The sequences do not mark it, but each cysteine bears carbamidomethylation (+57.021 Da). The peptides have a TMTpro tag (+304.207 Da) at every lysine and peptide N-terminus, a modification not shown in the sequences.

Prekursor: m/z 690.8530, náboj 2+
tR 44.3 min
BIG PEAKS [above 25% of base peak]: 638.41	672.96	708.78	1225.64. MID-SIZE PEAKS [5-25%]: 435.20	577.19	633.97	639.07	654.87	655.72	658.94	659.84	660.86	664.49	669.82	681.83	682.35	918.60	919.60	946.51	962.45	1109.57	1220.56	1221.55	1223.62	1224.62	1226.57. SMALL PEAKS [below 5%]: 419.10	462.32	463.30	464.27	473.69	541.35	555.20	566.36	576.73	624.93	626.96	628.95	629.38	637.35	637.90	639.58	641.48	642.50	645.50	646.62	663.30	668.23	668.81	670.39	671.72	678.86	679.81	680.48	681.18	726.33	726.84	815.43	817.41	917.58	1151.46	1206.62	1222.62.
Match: NFGGHEYPR
Conf.: 99%
Modifications: only the fixed ones
Molecular formula: C56[13C]7H90N16[15N]2O17
Monoisotopic mass: 1379.6907 Da
Precursor error: +0.5 ppm
Intensity explained: 15%
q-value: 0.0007
Peak assignments:
* 435.20 = y3
* 815.43 = y7
* 962.45 = y8
* 566.36 = b2
* 680.48 = b4
* 817.41 = b5
* 946.51 = b6
* 1109.57 = b7
* 1206.62 = b8
* 663.30 = b4-17
* 681.83 = precursor-18^2+

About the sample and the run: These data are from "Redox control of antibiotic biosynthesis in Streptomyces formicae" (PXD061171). Species: Streptomyces formicae. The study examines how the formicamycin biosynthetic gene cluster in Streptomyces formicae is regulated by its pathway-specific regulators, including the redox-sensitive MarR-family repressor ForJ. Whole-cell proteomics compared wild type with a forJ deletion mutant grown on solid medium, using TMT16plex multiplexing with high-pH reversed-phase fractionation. The sample: material: whole-cell biomass; medium: SFM agar; time: 5 days growth. Protease for the digest: trypsin. Instrument used: Orbitrap Eclipse. Fragmentation used: CID. MS2 resolution: low (0.5 m/z tolerance).